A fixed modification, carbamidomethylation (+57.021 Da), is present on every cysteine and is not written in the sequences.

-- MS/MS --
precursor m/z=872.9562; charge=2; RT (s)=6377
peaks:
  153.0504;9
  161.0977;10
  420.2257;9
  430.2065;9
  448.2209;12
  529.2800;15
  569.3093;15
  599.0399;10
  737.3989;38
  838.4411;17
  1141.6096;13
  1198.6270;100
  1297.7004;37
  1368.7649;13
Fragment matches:
m/z 420.2257: a5
m/z 430.2065: b5-H2O
m/z 448.2209: b5
m/z 529.2800: b6-H2O
m/z 569.3093: y5
m/z 737.3989: y7
m/z 838.4411: y8
m/z 1141.6096: y11
m/z 1198.6270: y12
m/z 1297.7004: y13
Best match: FGTAAVGGFVTPAPEAPR 90%
PTMs: none | Chemical formula: C80H121N21O23 | Calculated mass: 1743.8944 Da | Share of listed intensity explained: 87% | Bond coverage: 6 of 17 | Organism: Trypanosoma cruzi | Observed mass: 1743.898 Da | Order not shown by the fragments: F1-A5, G8-V10, P12-A13, P14-R18

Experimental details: Organisms in this study: Leishmania tarentolae and Trypanosoma cruzi strain CL Brener. Enzymatic digestion was performed using trypsin. Tandem mass spectra were obtained on Q Exactive.